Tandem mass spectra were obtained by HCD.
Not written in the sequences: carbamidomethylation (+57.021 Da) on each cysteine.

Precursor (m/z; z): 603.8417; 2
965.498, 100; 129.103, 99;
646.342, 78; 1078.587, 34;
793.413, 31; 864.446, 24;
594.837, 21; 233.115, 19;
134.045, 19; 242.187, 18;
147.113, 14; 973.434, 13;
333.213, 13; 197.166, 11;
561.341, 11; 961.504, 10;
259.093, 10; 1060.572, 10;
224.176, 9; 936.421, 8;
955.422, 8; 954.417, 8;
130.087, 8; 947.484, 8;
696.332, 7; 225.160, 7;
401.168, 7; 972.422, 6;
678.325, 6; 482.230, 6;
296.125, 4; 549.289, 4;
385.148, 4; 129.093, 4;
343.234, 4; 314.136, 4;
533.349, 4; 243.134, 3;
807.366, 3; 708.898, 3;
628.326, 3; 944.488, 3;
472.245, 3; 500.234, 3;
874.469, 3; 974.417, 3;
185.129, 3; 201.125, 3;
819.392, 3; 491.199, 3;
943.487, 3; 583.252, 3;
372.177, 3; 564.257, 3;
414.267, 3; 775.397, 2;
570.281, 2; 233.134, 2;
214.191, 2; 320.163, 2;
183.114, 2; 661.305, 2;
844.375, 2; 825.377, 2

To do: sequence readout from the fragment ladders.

The uncharged mass of the precursor at m/z 603.8417 (2+) is 1205.669 Da.

y ions read from the C-terminal end; the starting point is water plus a proton (19.018):
y1 147.113: +128.095 = K
y3 333.213: +186.100 = a mass that would fit S + V
y5 549.289: +216.076 = a mass that would fit D + T, or E + S
y6 646.342: +97.053 = P
y7 793.413: +147.071 = F
y8 864.446: +71.033 = A
y9 965.498: +101.052 = T
y10 1078.587: +113.089 = L/I
Between the last y ion and the whole peptide (MH+): 128.09 = K

b ions in order from the N-terminus, measured from a proton (1.007):
b2 242.187: +241.180 = a mass that would fit K + L/I
b3 343.234: +101.047 = T
b4 414.267: +71.033 = A
b5 561.341: +147.074 = F
b(n) 874.469: +313.128 = a gap, not read here
b(n) 961.504: +87.035 = S
b(n) 1060.572: +99.068 = V
Gap from the last b ion to MH+ - H2O: 128.09 = K

The steps fix KLTAFP[216.076]SVK, where a mass stands for residues that they leave open. Mass does not tell L from I, so L stands for either.

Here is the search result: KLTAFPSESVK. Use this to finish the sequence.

216.076: SE, 216.075 by calculation
The peptide's calculated mass is 1205.666 Da.

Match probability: 0.99
Peaks accounted for:
y9: 965.498
y1-18: 129.103
y6: 646.342
y10: 1078.587
y7: 793.413
y8: 864.446
p-18^2+: 594.837
b2: 242.187
y1: 147.113
y3: 333.213
b5: 561.341
b9: 961.504
b10: 1060.572
b2-18: 224.176
y1-17: 130.087
y9-18: 947.484
b2-17: 225.160
PSES internal: 401.168
PSE-18 internal: 296.125
y5: 549.289
b3: 343.234
PSE internal: 314.136
a5: 533.349
y6-18: 628.326
b9-18^2+: 472.245
PSESV internal: 500.234
b8: 874.469
b9-18: 943.487
b4: 414.267
y7-18: 775.397
a2: 214.191
TAF internal: 320.163